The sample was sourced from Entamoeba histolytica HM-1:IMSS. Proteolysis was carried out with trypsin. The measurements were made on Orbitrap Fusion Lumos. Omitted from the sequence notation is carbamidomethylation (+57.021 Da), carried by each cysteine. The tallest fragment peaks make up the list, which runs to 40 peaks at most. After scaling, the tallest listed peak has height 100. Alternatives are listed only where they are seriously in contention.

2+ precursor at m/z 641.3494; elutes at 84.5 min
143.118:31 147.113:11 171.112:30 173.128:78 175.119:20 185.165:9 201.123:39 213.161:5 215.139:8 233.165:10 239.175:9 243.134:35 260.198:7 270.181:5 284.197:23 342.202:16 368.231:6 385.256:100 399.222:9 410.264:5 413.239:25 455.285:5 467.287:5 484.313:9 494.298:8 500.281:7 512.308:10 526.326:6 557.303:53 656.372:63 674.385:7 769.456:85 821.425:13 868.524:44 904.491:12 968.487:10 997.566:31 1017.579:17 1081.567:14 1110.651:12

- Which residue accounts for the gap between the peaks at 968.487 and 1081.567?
  A difference of 113.080 is observed; it matches leucine or isoleucine (L/I), residue mass 113.084.

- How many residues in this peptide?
  Residue count: 10.

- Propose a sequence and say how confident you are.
  TVLFM[Oxidation]WDLLK (high)

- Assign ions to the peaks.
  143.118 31 ?
147.113 11 y1
171.112 30 ?
173.128 78 a2
175.119 20 ?
185.165 9 ?
201.123 39 b2
213.161 5 ?
215.139 8 ?
233.165 10 ?
239.175 9 ?
243.134 35 ?
260.198 7 y2
270.181 5 ?
284.197 23 ?
342.202 16 int(DLL)
368.231 6 ?
385.256 100 ?
399.222 9 ?
410.264 5 ?
413.239 25 ?
455.285 5 ?
467.287 5 ?
484.313 9 ?
494.298 8 ?
500.281 7 ?
512.308 10 ?
526.326 6 ?
557.303 53 ?
656.372 63 y5-H2O
674.385 7 y5
769.456 85 ?
821.425 13 y6
868.524 44 ?
904.491 12 y7-CH4SO
968.487 10 y7
997.566 31 ?
1017.579 17 y8-CH4SO
1081.567 14 y8
1110.651 12 ?
Likely co-fragmented peptide: GILEVLVGDPLR, 2+, precursor 640.88. Ions: b2 171.112, y1 175.119, b3 284.197, y3 385.256, b4 413.239, y4 500.281, b5 512.308, y5 557.303, y7 769.456, y8 868.524, y9 997.566, y10 1110.651